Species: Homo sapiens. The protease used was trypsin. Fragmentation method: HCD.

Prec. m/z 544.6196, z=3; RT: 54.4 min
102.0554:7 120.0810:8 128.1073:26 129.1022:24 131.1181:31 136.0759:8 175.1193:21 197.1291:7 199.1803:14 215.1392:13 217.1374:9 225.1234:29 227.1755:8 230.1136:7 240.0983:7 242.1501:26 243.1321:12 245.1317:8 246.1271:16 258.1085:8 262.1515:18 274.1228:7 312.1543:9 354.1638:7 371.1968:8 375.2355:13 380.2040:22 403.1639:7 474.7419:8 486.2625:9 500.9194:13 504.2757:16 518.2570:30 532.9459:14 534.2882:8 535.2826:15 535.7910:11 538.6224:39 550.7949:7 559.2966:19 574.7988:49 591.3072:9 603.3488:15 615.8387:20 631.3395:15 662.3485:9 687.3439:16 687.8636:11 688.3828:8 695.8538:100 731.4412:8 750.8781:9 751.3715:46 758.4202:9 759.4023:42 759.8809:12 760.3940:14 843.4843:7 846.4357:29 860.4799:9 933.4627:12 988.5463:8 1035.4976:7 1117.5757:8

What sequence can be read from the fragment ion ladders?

Neutral mass 1630.837 Da (precursor m/z 544.6196, 3+).

Reading the y ions from the C-terminus, with water plus a proton (19.018) as the start:
y1 175.1193: +156.1015 = R
y2 262.1515: +87.0322 = S
y3 375.2355: +113.0840 = L/I
y4 504.2757: +129.0402 = E
y5 603.3488: +99.0731 = V
y6 731.4412: +128.0924 = K
y7 860.4799: +129.0387 = E
y8 988.5463: +128.0664 = Q
y9 1117.5757: +129.0294 = E
MH+ minus the last y ion: 514.27 = an unresolved gap

What the steps support is [gap 514.27]EQEKVELSR; they leave the rest open. Read L as L or I.

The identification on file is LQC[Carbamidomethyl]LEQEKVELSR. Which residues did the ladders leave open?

514.27 Da is LQC[Carbamidomethyl]L, whose residues add up to 514.257.
The peptide's calculated mass is 1630.835 Da.

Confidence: 99%
Assigned peaks: immonium E (102.0554) | y(1) (175.1193) | LE-CO internal (215.1392) | b(2)-NH3 (225.1234) | EQ-CO internal (230.1136) | EQ-H2O internal (240.0983) | b(2) (242.1501) | LE internal (243.1321) | C[Carbamidomethyl]L-CO internal (246.1271) | EQ internal (258.1085) | y(2) (262.1515) | C[Carbamidomethyl]L internal (274.1228) | y(3) (375.2355) | C[Carbamidomethyl]LE internal (403.1639) | y(4)-H2O (486.2625) | y(4) (504.2757) | y(9)^2 (559.2966) | y(5) (603.3488) | y(10)^2 (615.8387) | y(11)-NH3^2 (687.3439) | y(11)^2 (695.8538) | y(6) (731.4412) | y(12)-H2O^2 (750.8781) | y(12)-NH3^2 (751.3715) | y(12)^2 (759.8809) | y(7) (860.4799) | y(8) (988.5463) | y(9) (1117.5757)